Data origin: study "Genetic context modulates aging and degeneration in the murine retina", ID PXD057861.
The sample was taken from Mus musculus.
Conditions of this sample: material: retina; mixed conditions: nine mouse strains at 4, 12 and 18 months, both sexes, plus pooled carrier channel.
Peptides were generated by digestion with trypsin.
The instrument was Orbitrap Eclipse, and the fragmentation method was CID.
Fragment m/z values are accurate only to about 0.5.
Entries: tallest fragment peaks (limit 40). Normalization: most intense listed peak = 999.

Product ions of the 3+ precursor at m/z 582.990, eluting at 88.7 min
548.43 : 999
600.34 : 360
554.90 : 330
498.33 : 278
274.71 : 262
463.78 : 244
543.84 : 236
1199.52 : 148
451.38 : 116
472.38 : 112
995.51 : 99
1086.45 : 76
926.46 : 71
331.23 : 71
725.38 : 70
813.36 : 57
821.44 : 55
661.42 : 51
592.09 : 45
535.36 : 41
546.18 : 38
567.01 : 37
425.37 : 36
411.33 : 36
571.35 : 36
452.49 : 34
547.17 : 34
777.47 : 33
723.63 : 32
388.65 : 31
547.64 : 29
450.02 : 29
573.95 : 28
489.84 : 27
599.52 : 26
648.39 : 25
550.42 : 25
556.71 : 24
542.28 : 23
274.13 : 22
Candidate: [TMTpro]-FC[Carbamidomethyl]SNLC[Carbamidomethyl]LPK[TMTpro]
Chance of being right: 99%
Chemical formula: C65[13C]14H129N15[15N]4O20S2
Bond coverage: 6 of 8
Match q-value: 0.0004
Taxon: Mus musculus
Precursor neutral mass: 1745.948 Da
Order taken from the database: C2-N4
Annotation:
274.71 y2^2
331.23 y3^2
411.33 y4^2
451.38 y1
452.49 y1 13C
463.78 b5^2
543.84 b6^2
548.43 y2
600.34 b7^2
648.39 y8^2
661.42 y3
813.36 b4
821.44 y4
926.46 b5
1086.45 b6
1199.52 b7